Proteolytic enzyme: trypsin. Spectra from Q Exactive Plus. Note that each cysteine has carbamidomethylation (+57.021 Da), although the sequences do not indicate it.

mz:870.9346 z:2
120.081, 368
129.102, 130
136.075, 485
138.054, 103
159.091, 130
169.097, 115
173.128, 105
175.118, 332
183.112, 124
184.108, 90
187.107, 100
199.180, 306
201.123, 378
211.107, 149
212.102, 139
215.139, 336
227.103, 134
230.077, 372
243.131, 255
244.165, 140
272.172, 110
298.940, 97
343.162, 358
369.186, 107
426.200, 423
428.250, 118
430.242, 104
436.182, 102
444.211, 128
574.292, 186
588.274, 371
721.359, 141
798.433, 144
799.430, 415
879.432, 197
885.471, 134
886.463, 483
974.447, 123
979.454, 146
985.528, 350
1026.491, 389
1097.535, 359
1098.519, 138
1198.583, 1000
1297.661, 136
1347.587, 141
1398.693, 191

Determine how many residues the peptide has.
Length: 17 residues.

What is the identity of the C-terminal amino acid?
Arginine [R].

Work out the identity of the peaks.
y12 1198.583, b4-H2O 426.200, y10 1026.491, TV internal 201.123, b2 230.077, Imm-F 120.081, y11 1097.535, b3 343.162, IT internal 215.139, y1 175.118, y9 879.432, y14 1398.693, y6 574.292, y7 721.359, y13 1297.661, b4 444.211, TV-H2O internal 183.112, TV-CO internal 173.128, y4 430.242

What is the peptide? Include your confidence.
NDITVTAFSAFGSPGTR 99%

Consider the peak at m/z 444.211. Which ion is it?
For m/z 444.211, the assignment is b4: the first 4 residues (NDIT), charge 1+.